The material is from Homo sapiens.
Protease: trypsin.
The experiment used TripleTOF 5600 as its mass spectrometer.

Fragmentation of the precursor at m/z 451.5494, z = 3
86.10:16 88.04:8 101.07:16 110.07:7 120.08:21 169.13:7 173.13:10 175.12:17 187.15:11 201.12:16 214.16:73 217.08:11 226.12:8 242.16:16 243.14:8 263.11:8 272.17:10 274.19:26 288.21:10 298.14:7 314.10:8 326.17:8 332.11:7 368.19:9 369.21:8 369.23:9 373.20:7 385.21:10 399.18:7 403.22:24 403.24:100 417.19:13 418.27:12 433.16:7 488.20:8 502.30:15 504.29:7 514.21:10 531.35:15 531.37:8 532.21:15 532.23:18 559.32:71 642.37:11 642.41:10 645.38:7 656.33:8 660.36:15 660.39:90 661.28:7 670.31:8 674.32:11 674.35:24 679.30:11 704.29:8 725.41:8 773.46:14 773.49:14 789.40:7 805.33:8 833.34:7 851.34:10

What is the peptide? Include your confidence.
VTDTDFDGVEVR
Confidence: very strong
Not ruled out: -

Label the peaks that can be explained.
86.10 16 ?
88.04 8 imm. D
101.07 16 ?
110.07 7 ?
120.08 21 imm. F
169.13 7 ?
173.13 10 a2
175.12 17 y1
187.15 11 ?
201.12 16 b2
214.16 73 ?
217.08 11 ?
226.12 8 ?
242.16 16 ?
243.14 8 y4-NH3++
263.11 8 ?
272.17 10 ?
274.19 26 y2
288.21 10 ?
298.14 7 b3-H2O
314.10 8 DTD-H2O internal
326.17 8 ?
332.11 7 DTD internal
368.19 9 ?
369.21 8 ?
369.23 9 ?
373.20 7 ?
385.21 10 y3-H2O
399.18 7 ?
403.22 24 ?
403.24 100 y3
417.19 13 b4
418.27 12 ?
433.16 7 ?
488.20 8 ?
502.30 15 y4
504.29 7 ?
514.21 10 b5-H2O
531.35 15 ?
531.37 8 ?
532.21 15 ?
532.23 18 b5
559.32 71 y5
642.37 11 ?
642.41 10 ?
645.38 7 ?
656.33 8 y6-H2O
660.36 15 ?
660.39 90 ?
661.28 7 b6-H2O
670.31 8 ?
674.32 11 ?
674.35 24 y6
679.30 11 b6
704.29 8 ?
725.41 8 ?
773.46 14 ?
773.49 14 ?
789.40 7 ?
805.33 8 ?
833.34 7 b8-H2O
851.34 10 b8